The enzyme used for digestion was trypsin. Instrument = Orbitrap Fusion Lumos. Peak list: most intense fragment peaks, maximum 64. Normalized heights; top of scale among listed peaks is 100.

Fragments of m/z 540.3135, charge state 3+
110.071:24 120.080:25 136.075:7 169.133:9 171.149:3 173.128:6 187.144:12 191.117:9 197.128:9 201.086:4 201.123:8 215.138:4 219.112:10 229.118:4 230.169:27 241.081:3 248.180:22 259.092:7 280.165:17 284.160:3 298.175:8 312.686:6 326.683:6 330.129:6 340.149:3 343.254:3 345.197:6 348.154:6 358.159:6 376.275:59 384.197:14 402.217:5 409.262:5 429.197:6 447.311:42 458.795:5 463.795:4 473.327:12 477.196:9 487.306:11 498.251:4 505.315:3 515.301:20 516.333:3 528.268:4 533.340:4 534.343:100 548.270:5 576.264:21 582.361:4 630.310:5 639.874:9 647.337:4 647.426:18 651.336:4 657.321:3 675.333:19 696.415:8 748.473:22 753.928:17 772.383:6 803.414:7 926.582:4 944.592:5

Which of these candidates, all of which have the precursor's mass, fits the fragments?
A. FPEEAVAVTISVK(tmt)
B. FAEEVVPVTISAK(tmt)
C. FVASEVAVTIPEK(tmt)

FAEEVVPVTISAK(tmt), option B.

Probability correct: 0.99
Matched peaks:
m/z 120.080: immonium F
m/z 169.133: int VP-CO
m/z 173.128: int VT-CO
m/z 187.144: int TI-CO
m/z 191.117: a2
m/z 197.128: int VP
m/z 201.086: int AE
m/z 201.123: int VT
m/z 215.138: int TI
m/z 219.112: b2
m/z 229.118: int EV
m/z 230.169: intact tag
m/z 241.081: int EE-H2O
m/z 259.092: int EE
m/z 280.165: int PVT-H2O
m/z 298.175: int PVT
m/z 330.129: int AEE
m/z 340.149: int EEV-H2O
m/z 348.154: b3
m/z 358.159: int EEV
m/z 376.275: y1
m/z 429.197: int AEEV
m/z 447.311: y2
m/z 463.795: y7-H2O²⁺
m/z 477.196: b4
m/z 516.333: y3-H2O
m/z 534.343: y3
m/z 548.270: a5
m/z 576.264: b5
m/z 647.337: a6
m/z 647.426: y4
m/z 657.321: b6-H2O
m/z 675.333: b6
m/z 748.473: y5
m/z 772.383: b7
m/z 926.582: y7-H2O
m/z 944.592: y7